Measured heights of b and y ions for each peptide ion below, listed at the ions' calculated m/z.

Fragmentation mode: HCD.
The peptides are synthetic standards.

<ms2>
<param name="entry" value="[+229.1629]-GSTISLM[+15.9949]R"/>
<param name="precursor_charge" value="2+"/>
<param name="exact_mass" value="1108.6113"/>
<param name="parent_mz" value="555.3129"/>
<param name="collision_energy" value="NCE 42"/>
<mz>175.119 287.192 374.224 475.271 588.355 675.387 788.472</mz>
<rel>100 10 12 49 45 76 21</rel>
<ion>"y1" "b1" "b2" "b3" "b4" "b5" "b6"</ion>
</ms2>

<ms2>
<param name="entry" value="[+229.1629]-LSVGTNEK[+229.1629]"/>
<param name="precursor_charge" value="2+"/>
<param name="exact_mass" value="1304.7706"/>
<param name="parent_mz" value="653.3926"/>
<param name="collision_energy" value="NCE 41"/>
<mz>343.254 376.276 430.286 505.318 529.355 586.376 619.361 687.424 720.409 777.430 801.467 876.499 930.509 963.531</mz>
<rel>87 85 100 36 33 25 35 12 29 74 15 26 14 88</rel>
<ion>"b1" "y1" "b2" "y2" "b3" "b4" "y3" "b5" "y4" "y5" "b6" "y6" "b7" "y7"</ion>
</ms2>

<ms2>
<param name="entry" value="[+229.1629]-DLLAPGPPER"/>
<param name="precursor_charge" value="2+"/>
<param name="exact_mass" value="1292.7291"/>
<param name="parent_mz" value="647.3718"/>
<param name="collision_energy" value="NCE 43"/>
<mz>175.119 304.162 345.197 401.214 458.281 498.267 555.289 571.365 642.402 652.341 723.378 739.455 796.477 836.462 949.547</mz>
<rel>51 3 100 5 67 14 6 61 48 30 12 3 20 7 19</rel>
<ion>"y1" "y2" "b1" "y3" "b2" "y4" "y5" "b3" "b4" "y6" "y7" "b5" "b6" "y8" "y9"</ion>
</ms2>

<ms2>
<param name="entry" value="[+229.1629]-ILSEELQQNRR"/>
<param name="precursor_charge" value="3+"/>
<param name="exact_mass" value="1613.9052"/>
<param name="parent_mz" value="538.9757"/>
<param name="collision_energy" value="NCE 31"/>
<mz>166.114 175.119 223.135 287.164 331.220 343.254 351.194 407.736 445.263 456.338 472.257 536.778 543.370 580.294 636.836 672.413 701.380 720.904 801.456 814.464 914.540 1042.598 1284.700</mz>
<rel>3 48 3 6 3 21 8 100 3 19 67 2 11 7 23 38 2 22 66 1 14 4 1</rel>
<ion>"y2^2+" "y1" "y3^2+" "y4^2+" "y2" "b1" "y5^2+" "y6^2+" "y3" "b2" "y7^2+" "y8^2+" "b3" "y9^2+" "y10^2+" "b4" "y5" "b10^2+" "b5" "y6" "b6" "b7" "b9"</ion>
</ms2>

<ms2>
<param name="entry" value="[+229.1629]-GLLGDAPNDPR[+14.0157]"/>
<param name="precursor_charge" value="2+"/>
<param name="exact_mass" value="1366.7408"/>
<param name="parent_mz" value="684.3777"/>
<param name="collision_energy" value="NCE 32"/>
<mz>189.135 286.187 287.192 400.276 513.360 570.381 683.347 756.445 967.541 1082.568 1179.621</mz>
<rel>15 100 19 4 4 1 3 7 1 34 1</rel>
<ion>"y1" "y2" "b1" "b2" "b3" "b4" "y6" "b6" "b8" "b9" "b10"</ion>
</ms2>

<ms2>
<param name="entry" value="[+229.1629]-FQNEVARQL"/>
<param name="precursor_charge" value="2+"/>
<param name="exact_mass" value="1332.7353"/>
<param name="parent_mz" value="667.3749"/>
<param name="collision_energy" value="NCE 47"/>
<mz>132.102 260.160 377.239 416.262 487.299 505.297 537.798 586.367 619.340 715.410 748.383 829.453 847.451 918.488 957.511</mz>
<rel>8 9 66 8 12 63 4 19 79 6 100 8 25 13 5</rel>
<ion>"y1" "y2" "b1" "y3" "y4" "b2" "b7^2+" "y5" "b3" "y6" "b4" "y7" "b5" "b6" "y8"</ion>
</ms2>

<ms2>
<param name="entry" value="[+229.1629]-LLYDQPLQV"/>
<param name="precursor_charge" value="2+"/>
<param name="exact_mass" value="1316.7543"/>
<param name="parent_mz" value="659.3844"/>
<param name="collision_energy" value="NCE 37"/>
<mz>118.086 246.145 343.254 456.282 456.338 619.402 734.429 862.487 959.540 1072.624</mz>
<rel>4 12 20 3 40 27 77 100 9 8</rel>
<ion>"y1" "y2" "b1" "y4" "b2" "b3" "b4" "b5" "b6" "b7"</ion>
</ms2>

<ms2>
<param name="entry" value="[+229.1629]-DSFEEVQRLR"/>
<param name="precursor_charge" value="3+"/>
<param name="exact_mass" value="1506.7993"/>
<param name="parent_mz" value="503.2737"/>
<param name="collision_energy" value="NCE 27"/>
<mz>175.119 288.203 336.219 345.197 400.741 432.229 572.363 579.298 582.312 610.809 667.351 708.340 837.383</mz>
<rel>53 14 99 15 100 15 10 26 38 54 44 70 55</rel>
<ion>"y1" "y2" "y5^2+" "b1" "y6^2+" "b2" "y4" "b3" "y9^2+" "b8^2+" "b9^2+" "b4" "b5"</ion>
</ms2>

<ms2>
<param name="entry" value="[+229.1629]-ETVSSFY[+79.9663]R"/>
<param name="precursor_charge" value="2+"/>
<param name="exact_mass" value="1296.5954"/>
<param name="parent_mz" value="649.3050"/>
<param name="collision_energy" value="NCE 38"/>
<mz>175.119 359.213 418.149 460.260 559.329 565.217 646.361 652.249 733.393 739.281 838.349 880.461 939.397 1123.491</mz>
<rel>100 70 10 47 41 6 37 19 46 32 17 26 36 21</rel>
<ion>"y1" "b1" "y2" "b2" "b3" "y3" "b4" "y4" "b5" "y5" "y6" "b6" "y7" "b7"</ion>
</ms2>

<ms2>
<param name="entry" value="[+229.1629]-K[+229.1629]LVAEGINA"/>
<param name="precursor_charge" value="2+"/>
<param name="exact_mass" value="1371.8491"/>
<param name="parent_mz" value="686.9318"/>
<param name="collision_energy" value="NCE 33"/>
<mz>204.098 317.182 374.203 435.812 500.334 503.246 528.845 574.283 585.387 587.428 642.408 700.512 799.581 870.618 999.660 1056.682 1169.766</mz>
<rel>22 2 1 16 39 1 100 2 73 7 62 6 8 6 5 11 6</rel>
<ion>"y2" "y3" "y4" "b4^2+" "b5^2+" "y5" "b6^2+" "y6" "b7^2+" "b1" "b8^2+" "b2" "b3" "b4" "b5" "b6" "b7"</ion>
</ms2>

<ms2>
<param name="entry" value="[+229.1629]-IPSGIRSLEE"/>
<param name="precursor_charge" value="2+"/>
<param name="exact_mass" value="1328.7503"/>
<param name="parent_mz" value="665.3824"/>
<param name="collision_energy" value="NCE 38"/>
<mz>148.060 277.103 343.254 427.276 470.793 494.259 527.339 584.361 591.856 633.320 697.445 803.426 890.458 987.511</mz>
<rel>2 1 64 8 4 5 4 8 10 2 7 2 6 100</rel>
<ion>"y1" "y2" "b1" "b6^2+" "b7^2+" "y9^2+" "b3" "b4" "b9^2+" "y5" "b5" "y7" "y8" "y9"</ion>
</ms2>

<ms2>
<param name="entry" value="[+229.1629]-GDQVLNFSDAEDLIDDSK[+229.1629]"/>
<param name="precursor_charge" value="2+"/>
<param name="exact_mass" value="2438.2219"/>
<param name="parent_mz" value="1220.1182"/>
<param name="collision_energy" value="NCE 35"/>
<mz>287.192 376.276 402.219 463.308 530.277 578.335 629.346 693.362 742.430 806.446 856.473 919.530 1003.541 1034.557 1090.573 1163.599 1205.600 1234.636 1276.637 1349.663 1405.680 1436.695 1520.707 1583.764 1633.791 1697.807 1746.875 1810.891 1861.902 1909.959 1976.929</mz>
<rel>5 19 63 100 51 48 57 27 37 13 37 34 20 14 6 7 36 30 6 8 8 15 19 8 5 10 3 8 4 2 5</rel>
<ion>"b1" "y1" "b2" "y2" "b3" "y3" "b4" "y4" "b5" "y5" "b6" "y6" "b7" "y7" "b8" "y8" "b9" "y9" "b10" "y10" "b11" "y11" "b12" "y12" "b13" "y13" "b14" "y14" "b15" "y15" "b16"</ion>
</ms2>

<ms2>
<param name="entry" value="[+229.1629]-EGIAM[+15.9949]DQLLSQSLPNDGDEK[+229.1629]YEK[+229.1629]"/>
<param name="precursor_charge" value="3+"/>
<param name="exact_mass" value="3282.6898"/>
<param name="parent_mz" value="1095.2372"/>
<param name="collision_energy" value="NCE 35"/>
<mz>359.213 376.276 416.234 505.318 513.323 529.318 577.845 600.355 635.358 663.869 668.382 721.382 747.391 778.404 826.930 862.418 883.472 926.988 990.476 991.018 1025.640 1034.534 1091.076 1103.560 1147.618 1154.682 1211.647 1216.645 1303.677 1326.731 1431.735 1441.757 1518.767 1555.800 1652.853 1765.937 1852.969</mz>
<rel>25 37 32 15 15 59 53 64 5 95 22 8 26 3 100 34 17 14 49 3 15 14 5 35 3 28 8 18 9 37 7 14 6 12 100 7 12</rel>
<ion>"b1" "y1" "b2" "y2" "y4^2+" "b3" "y5^2+" "b4" "y6^2+" "y7^2+" "y3" "y8^2+" "b5" "y9^2+" "y10^2+" "b6" "y11^2+" "y12^2+" "b7" "y13^2+" "y4" "y14^2+" "y15^2+" "b8" "y16^2+" "y5" "y17^2+" "b9" "b10" "y7" "b11" "y8" "b12" "y9" "y10" "y11" "y12"</ion>
</ms2>

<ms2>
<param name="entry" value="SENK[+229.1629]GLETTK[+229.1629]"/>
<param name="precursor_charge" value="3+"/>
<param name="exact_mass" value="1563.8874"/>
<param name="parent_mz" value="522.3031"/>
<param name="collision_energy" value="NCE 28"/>
<mz>217.082 344.695 373.206 376.276 429.748 477.323 494.269 544.793 578.371 617.892 674.914 688.383 707.414 745.404 858.488 877.519</mz>
<rel>15 13 7 38 36 50 24 6 89 12 19 10 100 14 15 12</rel>
<ion>"b2" "b4^2+" "b5^2+" "y1" "b6^2+" "y2" "b7^2+" "b8^2+" "y3" "y7^2+" "y8^2+" "b4" "y4" "b5" "b6" "y6"</ion>
</ms2>